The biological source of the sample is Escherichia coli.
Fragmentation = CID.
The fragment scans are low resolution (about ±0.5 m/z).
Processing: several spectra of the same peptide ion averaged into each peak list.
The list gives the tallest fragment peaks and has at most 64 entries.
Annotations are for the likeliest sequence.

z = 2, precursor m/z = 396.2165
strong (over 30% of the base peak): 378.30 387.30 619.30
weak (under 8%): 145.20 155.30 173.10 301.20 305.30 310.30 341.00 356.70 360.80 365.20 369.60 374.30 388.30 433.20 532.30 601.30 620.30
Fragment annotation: 433.20 [y4], 532.30 [y5 +V], 619.30 [y6 +S], 173.10 [b2 +AT], 601.30 [y6-H2O], 301.20 [y6-H2O^2], 387.30 [precursor-H2O^2], 620.30 [y6 isotope]
Potential peptides: {"ATSVQTGK": "99%"}
Molecular formula: C32H58N10O13; Monoisotopic mass: 790.4185 Da; Explained intensity: 46%; Cleavages seen: 3 of 7; Organism: Escherichia coli; Order not fixed by the main ion series: A1-T2, Q5-K8